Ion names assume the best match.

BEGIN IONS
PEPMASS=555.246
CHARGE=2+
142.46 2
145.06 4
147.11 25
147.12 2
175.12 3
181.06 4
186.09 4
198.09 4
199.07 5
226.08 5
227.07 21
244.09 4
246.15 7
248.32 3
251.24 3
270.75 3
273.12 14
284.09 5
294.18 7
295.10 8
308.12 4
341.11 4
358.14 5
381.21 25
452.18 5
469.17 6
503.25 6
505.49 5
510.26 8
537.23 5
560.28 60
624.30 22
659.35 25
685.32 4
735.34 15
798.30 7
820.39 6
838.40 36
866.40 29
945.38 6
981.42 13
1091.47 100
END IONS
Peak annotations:
y1: 147.11
internal GQ: 186.09
b2-H2O: 226.08
b2-NH3: 227.07
b2: 244.09
a3: 273.12
b3-NH3: 284.09
y2: 294.18
b4-NH3: 341.11
b4: 358.14
y3: 381.21
b5-NH3: 469.17
y4: 510.26
y5: 624.30
b8-H2O: 798.30
y8: 866.40
y9: 981.42
ID: QDGGQNESFK
Match confidence: 0.99
PTMs: none
Chemical formula: C45H68N14O19
Share of listed intensity explained: 38%
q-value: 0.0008
Taxon: Homo sapiens
Residues whose order the peaks leave open: none

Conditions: The biological material was derived from Homo sapiens. The study develops a BioID proximity-labelling design for endogenous p53 in which a T2A-BirA* module is knocked into the TP53 locus and a base editor converts T2A cleavage into a p53-BirA* fusion, giving isogenic control and bait populations. Endogenous-design samples are compared with forced overexpression of p53-BirA* and parental controls by label-free quantification after doxorubicin treatment, in biological triplicate. Cleaved with trypsin. The mass spectrometer used for acquisition was Q Exactive. Where isotope peaks gave a fragment's charge, it was converted to its singly charged m/z.